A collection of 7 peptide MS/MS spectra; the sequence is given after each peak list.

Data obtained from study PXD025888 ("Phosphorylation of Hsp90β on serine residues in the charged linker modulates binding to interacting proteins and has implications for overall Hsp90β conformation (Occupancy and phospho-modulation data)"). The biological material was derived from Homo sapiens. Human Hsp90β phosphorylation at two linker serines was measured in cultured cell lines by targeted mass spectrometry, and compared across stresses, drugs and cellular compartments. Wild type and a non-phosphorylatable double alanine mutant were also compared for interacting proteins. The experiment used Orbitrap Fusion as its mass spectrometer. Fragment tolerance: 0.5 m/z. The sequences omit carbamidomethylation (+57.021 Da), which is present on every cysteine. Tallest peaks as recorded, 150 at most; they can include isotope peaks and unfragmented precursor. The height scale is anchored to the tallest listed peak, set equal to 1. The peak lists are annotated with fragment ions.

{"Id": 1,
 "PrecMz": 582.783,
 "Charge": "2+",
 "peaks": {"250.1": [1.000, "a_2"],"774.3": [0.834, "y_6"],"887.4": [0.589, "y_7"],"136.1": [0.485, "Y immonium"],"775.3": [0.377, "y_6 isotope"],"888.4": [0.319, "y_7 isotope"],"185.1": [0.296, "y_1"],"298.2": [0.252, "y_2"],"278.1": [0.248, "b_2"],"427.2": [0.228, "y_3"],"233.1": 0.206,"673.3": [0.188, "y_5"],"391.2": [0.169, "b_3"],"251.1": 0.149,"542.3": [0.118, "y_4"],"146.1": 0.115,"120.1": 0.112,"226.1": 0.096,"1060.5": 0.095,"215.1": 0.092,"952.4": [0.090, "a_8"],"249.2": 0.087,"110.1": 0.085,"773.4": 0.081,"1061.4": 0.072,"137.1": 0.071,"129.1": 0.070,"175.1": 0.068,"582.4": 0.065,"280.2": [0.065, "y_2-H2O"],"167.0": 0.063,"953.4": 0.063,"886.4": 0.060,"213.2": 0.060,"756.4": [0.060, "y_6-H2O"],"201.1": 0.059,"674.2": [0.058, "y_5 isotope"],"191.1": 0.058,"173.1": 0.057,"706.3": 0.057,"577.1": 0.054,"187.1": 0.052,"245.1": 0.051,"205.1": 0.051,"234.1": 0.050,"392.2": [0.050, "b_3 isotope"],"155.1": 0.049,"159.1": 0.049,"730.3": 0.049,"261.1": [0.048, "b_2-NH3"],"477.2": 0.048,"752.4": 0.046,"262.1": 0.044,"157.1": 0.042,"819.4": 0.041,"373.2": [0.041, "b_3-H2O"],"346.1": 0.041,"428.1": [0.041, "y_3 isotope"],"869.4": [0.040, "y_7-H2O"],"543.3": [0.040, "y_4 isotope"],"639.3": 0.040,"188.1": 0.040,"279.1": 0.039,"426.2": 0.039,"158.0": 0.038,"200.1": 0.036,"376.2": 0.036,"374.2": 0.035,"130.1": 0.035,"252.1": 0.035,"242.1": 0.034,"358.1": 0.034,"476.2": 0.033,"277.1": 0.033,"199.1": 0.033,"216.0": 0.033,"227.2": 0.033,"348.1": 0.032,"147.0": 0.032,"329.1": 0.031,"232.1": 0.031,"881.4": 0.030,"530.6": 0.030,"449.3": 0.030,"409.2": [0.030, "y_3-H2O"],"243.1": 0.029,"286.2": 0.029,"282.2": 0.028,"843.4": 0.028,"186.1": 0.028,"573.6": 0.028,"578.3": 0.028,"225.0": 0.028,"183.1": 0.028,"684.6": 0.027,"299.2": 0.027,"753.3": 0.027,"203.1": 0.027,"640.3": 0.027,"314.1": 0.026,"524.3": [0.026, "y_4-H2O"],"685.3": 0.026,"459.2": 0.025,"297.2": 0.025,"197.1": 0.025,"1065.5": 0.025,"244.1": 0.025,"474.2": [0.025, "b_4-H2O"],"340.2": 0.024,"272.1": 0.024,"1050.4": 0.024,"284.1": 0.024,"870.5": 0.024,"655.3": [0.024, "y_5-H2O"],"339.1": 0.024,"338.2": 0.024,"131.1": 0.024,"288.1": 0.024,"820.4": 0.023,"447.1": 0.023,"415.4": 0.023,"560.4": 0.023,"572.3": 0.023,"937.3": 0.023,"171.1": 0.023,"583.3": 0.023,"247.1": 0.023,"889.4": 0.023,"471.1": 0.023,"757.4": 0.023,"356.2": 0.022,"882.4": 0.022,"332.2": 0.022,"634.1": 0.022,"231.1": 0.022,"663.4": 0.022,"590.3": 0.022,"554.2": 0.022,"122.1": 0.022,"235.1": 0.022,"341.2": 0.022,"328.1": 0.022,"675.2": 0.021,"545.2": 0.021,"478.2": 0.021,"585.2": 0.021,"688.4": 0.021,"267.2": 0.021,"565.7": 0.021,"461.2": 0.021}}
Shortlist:
  NYITMDELR(+10.01), 0.99
Intensity explained: 54%
Species: Homo sapiens

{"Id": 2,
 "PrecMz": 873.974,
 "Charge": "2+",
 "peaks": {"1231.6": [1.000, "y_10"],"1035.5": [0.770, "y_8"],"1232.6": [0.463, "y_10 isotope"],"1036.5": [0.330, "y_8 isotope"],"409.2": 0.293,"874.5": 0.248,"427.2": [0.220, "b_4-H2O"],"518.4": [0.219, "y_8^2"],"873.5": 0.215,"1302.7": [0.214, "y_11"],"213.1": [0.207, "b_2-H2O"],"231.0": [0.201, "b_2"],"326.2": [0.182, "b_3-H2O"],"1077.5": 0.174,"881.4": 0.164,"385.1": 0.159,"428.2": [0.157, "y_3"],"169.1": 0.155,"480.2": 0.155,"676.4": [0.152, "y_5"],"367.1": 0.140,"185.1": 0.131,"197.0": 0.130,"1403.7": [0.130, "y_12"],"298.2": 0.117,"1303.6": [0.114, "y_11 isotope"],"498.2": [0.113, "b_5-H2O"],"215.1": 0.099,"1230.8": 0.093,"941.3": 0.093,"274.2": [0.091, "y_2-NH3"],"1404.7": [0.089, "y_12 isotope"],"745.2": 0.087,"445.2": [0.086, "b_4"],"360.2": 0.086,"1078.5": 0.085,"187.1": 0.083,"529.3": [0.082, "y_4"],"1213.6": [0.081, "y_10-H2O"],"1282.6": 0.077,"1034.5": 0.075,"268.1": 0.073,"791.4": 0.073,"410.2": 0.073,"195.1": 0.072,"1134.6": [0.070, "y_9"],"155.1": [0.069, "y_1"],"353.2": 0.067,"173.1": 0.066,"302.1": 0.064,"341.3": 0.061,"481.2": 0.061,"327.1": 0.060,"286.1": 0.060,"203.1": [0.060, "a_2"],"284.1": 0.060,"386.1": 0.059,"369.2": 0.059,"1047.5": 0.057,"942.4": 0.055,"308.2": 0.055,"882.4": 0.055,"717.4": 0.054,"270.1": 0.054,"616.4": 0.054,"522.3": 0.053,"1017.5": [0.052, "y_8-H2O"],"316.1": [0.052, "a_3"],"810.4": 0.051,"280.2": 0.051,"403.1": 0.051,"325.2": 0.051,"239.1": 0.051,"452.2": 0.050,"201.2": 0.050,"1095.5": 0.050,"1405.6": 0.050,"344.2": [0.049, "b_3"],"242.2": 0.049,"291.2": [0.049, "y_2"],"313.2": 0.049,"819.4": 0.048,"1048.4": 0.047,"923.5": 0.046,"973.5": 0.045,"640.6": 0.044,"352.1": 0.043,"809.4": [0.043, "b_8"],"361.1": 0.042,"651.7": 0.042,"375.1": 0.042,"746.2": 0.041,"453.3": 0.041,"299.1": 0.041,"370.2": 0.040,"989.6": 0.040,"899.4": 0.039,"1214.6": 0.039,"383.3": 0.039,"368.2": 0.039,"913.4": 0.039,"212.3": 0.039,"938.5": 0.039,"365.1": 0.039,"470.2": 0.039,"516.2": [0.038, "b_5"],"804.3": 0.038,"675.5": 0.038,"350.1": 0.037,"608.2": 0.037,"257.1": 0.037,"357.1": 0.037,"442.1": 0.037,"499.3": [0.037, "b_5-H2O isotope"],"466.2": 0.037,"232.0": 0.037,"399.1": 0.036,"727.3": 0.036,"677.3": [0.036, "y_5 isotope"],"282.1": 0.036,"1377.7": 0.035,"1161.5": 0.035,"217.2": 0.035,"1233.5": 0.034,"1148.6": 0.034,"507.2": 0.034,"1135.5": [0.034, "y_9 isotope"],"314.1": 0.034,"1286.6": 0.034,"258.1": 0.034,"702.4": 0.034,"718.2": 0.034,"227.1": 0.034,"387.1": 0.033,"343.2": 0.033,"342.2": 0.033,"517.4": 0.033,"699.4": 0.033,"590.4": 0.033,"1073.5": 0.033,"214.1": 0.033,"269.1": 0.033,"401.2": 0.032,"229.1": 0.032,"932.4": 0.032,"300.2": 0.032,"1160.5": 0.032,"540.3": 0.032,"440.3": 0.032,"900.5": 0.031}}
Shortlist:
  ETITAPVPFDFTHK(+8.01)K(+8.01), 0.99
Intensity explained: 44%
Species: Homo sapiens

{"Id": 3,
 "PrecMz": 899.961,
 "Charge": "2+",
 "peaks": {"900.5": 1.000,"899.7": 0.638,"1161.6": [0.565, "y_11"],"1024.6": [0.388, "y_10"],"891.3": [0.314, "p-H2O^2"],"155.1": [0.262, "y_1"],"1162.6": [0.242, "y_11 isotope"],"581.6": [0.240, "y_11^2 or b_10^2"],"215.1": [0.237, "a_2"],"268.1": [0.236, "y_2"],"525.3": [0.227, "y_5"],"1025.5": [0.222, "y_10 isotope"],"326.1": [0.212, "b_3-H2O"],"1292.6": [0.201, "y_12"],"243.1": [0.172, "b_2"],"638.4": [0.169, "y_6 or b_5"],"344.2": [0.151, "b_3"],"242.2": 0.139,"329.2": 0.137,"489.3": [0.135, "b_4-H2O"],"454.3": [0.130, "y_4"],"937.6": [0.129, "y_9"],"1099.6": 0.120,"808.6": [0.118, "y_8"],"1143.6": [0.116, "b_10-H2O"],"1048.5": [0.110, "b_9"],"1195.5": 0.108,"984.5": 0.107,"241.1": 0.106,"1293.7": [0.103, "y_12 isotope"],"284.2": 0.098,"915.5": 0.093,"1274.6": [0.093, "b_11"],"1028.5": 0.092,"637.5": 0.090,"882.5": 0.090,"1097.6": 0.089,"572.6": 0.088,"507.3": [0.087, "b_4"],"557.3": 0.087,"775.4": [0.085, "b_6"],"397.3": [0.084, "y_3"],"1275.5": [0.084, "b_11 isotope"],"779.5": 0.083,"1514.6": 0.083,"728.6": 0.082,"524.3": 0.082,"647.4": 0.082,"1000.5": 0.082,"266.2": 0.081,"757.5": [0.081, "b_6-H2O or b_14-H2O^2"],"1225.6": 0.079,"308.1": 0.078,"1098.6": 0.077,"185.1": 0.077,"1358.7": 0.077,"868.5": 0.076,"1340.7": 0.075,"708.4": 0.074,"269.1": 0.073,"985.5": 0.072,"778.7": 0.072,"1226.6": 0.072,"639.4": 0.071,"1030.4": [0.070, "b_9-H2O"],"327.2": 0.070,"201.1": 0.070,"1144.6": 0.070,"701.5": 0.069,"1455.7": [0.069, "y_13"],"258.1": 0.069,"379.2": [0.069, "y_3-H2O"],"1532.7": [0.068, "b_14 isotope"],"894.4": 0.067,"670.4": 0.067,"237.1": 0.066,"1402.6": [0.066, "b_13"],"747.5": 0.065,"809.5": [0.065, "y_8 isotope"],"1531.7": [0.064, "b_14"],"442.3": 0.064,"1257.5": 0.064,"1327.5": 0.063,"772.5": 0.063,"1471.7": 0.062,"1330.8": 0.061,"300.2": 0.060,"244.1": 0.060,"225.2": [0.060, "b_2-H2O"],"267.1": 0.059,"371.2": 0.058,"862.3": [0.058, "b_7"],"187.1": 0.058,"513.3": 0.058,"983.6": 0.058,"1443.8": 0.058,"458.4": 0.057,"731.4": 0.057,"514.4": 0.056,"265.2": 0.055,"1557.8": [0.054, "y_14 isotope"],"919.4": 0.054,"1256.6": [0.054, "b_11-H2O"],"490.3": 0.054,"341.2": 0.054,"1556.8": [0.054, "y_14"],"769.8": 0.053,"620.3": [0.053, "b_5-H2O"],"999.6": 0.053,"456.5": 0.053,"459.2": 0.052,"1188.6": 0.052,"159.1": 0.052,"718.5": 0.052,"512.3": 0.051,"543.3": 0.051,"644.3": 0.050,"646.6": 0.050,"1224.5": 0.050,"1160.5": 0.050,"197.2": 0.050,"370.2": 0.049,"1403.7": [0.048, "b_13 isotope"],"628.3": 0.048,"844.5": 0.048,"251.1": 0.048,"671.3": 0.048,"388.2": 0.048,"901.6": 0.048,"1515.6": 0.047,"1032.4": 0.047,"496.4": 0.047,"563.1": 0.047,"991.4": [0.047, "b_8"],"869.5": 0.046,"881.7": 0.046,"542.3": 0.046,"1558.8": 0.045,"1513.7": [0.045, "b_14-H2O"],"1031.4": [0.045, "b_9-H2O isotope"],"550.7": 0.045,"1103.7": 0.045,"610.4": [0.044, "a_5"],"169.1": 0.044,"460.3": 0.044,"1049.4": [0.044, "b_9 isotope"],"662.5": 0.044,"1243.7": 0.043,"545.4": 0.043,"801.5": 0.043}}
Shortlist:
  EITYMHSEGILAGELK(+8.01), 0.99
Intensity explained: 43%

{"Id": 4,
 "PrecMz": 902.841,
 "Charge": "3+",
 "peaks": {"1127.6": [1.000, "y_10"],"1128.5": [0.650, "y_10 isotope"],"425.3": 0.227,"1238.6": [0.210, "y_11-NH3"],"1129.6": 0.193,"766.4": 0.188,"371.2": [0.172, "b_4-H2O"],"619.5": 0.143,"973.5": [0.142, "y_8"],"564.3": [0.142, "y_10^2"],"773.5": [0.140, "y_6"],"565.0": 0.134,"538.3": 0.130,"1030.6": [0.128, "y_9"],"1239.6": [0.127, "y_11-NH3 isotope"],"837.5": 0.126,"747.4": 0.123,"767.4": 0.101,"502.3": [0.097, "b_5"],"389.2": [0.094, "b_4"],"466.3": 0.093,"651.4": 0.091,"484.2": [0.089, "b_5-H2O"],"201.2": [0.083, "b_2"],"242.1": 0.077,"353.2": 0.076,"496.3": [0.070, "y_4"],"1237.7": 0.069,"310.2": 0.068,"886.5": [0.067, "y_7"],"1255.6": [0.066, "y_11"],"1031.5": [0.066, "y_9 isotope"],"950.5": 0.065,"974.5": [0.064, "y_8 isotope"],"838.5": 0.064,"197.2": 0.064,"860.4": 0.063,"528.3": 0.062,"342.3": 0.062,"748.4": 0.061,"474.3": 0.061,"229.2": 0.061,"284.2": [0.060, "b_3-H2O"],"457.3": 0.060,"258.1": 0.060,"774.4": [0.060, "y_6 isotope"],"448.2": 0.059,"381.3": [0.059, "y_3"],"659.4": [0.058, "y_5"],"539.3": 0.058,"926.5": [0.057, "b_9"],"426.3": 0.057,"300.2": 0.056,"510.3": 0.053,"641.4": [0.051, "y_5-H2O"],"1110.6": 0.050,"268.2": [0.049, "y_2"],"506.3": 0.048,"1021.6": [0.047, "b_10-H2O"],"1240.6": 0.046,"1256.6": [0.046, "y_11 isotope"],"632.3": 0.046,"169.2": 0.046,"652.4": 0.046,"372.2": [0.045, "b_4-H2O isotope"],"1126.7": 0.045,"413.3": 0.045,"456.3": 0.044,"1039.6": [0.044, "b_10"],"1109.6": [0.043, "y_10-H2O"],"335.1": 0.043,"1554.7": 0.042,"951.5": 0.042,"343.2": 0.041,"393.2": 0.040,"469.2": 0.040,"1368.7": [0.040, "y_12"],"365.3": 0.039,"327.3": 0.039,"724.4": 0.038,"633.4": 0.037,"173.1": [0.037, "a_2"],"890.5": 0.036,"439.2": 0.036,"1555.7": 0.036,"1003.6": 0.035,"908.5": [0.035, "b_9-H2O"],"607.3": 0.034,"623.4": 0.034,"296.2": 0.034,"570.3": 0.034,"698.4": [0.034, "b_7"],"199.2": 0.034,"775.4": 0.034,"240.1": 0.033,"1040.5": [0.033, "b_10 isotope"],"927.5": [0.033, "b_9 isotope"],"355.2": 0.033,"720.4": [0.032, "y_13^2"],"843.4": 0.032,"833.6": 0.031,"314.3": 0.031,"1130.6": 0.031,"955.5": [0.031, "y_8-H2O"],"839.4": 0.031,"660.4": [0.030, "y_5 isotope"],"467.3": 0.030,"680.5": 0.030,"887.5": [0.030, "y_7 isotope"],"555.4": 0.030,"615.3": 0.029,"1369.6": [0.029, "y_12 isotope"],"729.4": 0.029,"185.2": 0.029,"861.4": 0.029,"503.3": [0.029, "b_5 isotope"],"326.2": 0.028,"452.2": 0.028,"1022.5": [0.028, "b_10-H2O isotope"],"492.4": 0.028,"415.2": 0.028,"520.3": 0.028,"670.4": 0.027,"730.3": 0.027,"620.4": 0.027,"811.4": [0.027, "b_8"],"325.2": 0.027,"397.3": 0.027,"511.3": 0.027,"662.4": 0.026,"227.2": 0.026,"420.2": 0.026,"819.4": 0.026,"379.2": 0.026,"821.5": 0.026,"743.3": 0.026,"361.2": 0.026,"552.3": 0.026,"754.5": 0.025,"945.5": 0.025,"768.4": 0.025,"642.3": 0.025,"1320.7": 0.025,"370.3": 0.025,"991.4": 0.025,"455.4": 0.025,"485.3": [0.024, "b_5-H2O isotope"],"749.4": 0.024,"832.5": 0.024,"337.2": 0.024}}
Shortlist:
  ISTSLPVLDLIDAIQPGSINYDLLK(+8.01), 0.99
Intensity explained: 46%
Species: Homo sapiens

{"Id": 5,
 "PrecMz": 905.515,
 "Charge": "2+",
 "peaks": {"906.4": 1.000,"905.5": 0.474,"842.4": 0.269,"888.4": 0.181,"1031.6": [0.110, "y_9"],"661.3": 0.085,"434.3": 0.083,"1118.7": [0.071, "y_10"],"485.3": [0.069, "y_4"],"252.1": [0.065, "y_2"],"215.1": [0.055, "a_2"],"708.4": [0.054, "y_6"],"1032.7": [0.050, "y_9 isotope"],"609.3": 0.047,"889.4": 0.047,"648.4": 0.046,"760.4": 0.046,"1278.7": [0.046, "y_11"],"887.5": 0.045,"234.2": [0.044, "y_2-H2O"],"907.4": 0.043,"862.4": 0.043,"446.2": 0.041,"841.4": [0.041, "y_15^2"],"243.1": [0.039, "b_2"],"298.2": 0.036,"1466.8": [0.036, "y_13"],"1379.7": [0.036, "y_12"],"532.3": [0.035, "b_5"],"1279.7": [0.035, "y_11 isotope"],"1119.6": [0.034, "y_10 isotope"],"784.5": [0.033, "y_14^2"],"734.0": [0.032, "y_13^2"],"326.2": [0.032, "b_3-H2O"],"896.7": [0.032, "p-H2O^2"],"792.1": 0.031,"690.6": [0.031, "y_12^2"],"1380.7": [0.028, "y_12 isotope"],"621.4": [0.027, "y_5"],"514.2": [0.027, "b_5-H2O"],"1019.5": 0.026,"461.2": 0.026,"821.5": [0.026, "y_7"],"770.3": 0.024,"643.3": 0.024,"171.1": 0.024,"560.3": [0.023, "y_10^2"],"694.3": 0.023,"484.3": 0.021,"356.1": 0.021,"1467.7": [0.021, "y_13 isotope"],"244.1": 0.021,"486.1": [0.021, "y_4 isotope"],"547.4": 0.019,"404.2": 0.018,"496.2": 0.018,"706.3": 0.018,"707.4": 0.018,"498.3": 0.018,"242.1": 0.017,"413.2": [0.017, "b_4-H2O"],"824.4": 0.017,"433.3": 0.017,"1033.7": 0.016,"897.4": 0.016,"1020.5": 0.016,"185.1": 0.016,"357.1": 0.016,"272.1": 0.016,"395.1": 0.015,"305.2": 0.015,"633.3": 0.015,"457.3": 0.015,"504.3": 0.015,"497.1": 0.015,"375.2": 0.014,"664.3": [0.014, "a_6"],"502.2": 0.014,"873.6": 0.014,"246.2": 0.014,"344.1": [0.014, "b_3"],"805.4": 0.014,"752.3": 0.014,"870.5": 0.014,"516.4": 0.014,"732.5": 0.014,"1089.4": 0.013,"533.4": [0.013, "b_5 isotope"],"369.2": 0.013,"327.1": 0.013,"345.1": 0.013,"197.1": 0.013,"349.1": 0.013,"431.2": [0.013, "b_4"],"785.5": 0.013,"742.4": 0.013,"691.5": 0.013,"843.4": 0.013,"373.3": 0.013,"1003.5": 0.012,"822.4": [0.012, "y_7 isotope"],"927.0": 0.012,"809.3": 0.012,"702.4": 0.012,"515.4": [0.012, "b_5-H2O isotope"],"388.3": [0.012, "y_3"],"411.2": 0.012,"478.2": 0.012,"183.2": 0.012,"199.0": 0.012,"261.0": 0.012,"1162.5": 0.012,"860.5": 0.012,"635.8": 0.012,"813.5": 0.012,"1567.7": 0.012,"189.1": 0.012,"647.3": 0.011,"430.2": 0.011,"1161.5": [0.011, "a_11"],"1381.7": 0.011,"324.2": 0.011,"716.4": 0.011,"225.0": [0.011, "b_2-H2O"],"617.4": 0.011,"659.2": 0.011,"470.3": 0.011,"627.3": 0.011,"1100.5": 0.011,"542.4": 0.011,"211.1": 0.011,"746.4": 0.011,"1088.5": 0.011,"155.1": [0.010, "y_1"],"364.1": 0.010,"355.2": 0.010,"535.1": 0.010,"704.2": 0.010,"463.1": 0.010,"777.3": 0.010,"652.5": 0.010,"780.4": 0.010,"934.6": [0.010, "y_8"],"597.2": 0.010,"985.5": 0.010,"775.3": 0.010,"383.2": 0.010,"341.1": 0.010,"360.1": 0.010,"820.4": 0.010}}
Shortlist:
  ELTSTCSPIISK(+8.01)PK(+8.01)PK(+8.01), 0.99
Intensity explained: 25%
Species: Homo sapiens

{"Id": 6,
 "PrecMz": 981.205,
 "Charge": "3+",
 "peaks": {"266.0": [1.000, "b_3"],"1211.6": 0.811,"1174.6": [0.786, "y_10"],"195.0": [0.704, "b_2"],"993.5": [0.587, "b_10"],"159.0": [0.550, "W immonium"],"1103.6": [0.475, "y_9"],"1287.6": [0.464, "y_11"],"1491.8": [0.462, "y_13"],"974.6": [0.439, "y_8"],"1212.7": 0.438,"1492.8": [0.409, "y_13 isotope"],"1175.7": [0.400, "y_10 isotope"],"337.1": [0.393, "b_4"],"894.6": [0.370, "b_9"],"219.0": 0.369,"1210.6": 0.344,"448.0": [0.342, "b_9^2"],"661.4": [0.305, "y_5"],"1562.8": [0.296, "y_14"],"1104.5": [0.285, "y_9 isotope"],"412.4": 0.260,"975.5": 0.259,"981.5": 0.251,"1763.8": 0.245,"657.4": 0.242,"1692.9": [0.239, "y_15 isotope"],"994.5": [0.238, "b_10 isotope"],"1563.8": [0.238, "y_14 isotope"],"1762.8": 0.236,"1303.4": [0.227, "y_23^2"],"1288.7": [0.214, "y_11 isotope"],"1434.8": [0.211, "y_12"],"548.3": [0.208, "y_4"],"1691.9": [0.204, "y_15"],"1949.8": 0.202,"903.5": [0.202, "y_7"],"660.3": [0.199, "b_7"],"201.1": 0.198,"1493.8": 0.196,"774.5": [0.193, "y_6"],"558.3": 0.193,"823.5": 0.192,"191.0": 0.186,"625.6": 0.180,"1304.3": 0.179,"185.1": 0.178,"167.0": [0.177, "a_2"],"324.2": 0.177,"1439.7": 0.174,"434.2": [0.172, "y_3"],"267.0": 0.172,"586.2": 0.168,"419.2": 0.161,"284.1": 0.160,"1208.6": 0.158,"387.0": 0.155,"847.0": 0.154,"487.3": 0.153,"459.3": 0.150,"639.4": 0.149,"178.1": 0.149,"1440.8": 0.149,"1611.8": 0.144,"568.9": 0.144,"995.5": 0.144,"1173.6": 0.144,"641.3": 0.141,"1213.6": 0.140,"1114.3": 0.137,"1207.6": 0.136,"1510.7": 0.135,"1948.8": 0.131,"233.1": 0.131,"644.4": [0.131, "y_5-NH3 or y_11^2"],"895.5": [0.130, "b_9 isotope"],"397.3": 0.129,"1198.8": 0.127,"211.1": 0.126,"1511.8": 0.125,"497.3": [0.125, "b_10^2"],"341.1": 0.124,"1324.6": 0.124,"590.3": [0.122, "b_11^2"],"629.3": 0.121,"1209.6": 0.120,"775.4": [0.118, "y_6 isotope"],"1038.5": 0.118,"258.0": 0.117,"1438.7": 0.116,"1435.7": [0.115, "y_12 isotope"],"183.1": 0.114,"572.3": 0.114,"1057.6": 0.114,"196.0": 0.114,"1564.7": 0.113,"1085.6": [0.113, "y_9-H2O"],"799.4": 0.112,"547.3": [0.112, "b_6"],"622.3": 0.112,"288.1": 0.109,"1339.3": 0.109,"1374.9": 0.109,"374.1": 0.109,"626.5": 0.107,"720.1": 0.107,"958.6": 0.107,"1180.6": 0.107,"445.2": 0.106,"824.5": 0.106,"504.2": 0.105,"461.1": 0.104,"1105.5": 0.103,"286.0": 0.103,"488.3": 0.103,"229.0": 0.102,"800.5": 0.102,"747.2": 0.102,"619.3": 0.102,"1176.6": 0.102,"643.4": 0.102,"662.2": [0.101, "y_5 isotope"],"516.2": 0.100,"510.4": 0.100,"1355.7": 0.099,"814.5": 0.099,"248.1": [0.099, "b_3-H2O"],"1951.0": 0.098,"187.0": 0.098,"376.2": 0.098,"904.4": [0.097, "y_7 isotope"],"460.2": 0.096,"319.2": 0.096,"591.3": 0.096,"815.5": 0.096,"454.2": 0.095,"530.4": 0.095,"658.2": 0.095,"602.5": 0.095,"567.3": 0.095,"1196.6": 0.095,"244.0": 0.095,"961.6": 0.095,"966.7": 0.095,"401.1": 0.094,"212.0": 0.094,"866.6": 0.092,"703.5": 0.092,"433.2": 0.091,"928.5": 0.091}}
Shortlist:
  GHAAPILYAVWAEAGFLAEAELLNLR(+10.01)K(+8.01), 0.99
Intensity explained: 44%
Species: Homo sapiens

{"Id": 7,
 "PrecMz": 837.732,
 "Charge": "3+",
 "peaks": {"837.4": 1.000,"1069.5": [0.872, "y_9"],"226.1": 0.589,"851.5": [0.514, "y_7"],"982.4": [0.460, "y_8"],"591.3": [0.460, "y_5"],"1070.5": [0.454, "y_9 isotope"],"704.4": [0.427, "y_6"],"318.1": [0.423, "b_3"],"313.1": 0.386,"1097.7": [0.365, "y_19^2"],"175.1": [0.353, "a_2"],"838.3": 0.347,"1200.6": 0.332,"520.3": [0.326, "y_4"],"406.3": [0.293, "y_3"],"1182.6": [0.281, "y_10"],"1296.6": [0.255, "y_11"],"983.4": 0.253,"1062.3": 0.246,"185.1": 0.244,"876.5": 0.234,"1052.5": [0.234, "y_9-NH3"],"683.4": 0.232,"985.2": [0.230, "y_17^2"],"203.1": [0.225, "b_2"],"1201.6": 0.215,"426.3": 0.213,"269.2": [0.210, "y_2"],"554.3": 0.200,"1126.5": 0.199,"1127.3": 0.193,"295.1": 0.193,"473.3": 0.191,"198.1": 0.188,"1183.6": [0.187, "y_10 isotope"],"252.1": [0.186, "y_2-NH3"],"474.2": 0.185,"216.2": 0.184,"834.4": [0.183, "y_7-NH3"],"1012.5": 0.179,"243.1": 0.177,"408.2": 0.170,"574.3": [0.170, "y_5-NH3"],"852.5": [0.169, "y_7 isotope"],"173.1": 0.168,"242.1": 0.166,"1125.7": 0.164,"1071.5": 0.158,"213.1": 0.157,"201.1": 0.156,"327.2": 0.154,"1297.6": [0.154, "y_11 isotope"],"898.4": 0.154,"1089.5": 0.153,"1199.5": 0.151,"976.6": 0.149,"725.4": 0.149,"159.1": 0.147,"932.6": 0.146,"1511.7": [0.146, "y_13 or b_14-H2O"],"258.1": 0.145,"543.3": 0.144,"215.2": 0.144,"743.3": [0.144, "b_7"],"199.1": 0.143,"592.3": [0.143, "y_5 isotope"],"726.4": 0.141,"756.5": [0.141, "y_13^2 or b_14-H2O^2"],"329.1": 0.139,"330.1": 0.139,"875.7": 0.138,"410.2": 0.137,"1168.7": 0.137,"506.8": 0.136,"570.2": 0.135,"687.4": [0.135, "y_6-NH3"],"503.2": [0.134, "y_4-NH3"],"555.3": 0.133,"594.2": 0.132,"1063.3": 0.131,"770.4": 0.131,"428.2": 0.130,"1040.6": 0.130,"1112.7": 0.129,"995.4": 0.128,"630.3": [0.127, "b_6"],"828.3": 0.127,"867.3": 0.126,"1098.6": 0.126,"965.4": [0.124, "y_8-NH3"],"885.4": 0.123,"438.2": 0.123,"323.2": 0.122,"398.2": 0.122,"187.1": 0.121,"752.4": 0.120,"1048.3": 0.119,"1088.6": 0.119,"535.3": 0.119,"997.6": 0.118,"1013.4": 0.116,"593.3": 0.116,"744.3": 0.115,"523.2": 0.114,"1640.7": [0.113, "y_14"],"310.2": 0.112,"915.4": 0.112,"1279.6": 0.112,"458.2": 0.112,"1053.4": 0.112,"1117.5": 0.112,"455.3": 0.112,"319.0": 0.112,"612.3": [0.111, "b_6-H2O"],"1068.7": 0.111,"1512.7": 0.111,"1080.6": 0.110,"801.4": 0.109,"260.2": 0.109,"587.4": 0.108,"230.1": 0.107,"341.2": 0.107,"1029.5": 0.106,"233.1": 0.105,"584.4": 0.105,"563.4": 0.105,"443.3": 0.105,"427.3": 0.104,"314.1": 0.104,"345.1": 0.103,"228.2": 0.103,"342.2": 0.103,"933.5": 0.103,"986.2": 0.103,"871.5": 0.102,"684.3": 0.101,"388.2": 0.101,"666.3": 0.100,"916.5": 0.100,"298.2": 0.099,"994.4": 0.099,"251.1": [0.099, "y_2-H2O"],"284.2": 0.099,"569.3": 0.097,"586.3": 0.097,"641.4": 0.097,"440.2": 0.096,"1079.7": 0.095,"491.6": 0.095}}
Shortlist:
  MADPQSIQESQNLSMFLANHNK(+8.01), 0.99
Intensity explained: 33%
Species: Homo sapiens